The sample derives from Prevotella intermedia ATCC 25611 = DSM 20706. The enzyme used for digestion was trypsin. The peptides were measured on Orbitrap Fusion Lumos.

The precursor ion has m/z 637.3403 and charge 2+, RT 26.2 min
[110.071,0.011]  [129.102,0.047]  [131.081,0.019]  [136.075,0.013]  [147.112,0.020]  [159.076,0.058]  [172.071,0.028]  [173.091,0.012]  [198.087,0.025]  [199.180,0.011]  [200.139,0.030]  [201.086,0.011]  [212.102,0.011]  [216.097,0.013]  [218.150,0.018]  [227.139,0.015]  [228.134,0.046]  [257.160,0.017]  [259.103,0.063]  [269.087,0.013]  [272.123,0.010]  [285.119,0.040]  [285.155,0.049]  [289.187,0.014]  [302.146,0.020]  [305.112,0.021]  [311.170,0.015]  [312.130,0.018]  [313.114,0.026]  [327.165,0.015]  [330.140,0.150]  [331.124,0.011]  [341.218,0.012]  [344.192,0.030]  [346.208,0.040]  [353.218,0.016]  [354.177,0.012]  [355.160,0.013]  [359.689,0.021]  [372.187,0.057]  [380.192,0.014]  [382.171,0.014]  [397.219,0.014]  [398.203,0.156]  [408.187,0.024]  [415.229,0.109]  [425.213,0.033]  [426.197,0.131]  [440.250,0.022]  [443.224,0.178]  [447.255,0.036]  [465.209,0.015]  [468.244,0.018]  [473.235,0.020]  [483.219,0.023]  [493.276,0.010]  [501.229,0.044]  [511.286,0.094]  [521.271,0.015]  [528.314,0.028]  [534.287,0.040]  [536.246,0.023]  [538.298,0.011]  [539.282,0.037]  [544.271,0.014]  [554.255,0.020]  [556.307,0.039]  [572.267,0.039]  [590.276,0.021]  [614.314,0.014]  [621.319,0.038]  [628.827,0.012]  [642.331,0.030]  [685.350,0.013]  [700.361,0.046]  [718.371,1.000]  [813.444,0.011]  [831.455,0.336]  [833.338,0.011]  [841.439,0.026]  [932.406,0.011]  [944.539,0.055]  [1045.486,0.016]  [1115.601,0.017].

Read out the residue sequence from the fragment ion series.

The neutral mass is 1272.666 Da for the 2+ precursor at m/z 637.3403.

We read the y series from the C-terminus, starting from water plus a proton (19.018):
y1 147.112: +128.094 = K
y2 218.150: +71.038 = A
y3 289.187: +71.037 = A
y4 346.208: +57.021 = G
y5 447.255: +101.047 = T
y6 534.287: +87.032 = S
y7 621.319: +87.032 = S
y8 718.371: +97.052 = P
y9 831.455: +113.084 = L/I
y10 944.539: +113.084 = L/I
y12 1115.601: +171.062 = a gap (could be G + N, in either order)
Remaining mass between the last y ion and MH+: 158.07 = a gap (could be A + S, or G + T, in either order)

In the b series, reading runs from the N-terminus and begins at a proton (1.007):
b2 159.076: +158.069 = a gap (could be A + S, or G + T, in either order)
b3 216.097: +57.021 = G
b4 330.140: +114.043 = N
b5 443.224: +113.084 = L/I
b6 556.307: +113.083 = L/I

Reading, N- to C-terminus: <158.069>GNLLPSSTGAAK (unresolved stretches are given as masses). Leu and Ile weigh the same, so both are written L.

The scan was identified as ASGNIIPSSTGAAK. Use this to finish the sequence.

- AS: calculated 158.069, observed 158.069
Total: 1272.667 Da calculated, 1272.666 Da from the precursor.

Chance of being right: 0.99
Assignments:
718.37  y8
831.46  y9
443.22  b5
330.14  b4
426.20  b5-NH3
415.23  a5
259.10  internal SGN
159.08  b2
372.19  internal SGNI
944.54  y10
285.16  internal GNI
129.10  y1-H2O
228.13  internal NI
700.36  y8-H2O
501.23  internal PSSTGA
346.21  y4
534.29  y6
556.31  b6
621.32  y7
539.28  b6-NH3
447.26  y5
425.21  b5-H2O
200.14  y2-H2O
528.31  a6
172.07  internal GN
313.11  b4-NH3
198.09  b3-H2O
359.69  y8 2+
302.15  a4
147.11  y1
131.08  a2
218.15  y2
312.13  b4-H2O
1115.60  y12
289.19  y3
216.10  b3
628.83  precursor-NH3 2+
341.22  internal NII
813.44  y9-H2O
538.30  b6-H2O
272.12  internal PSS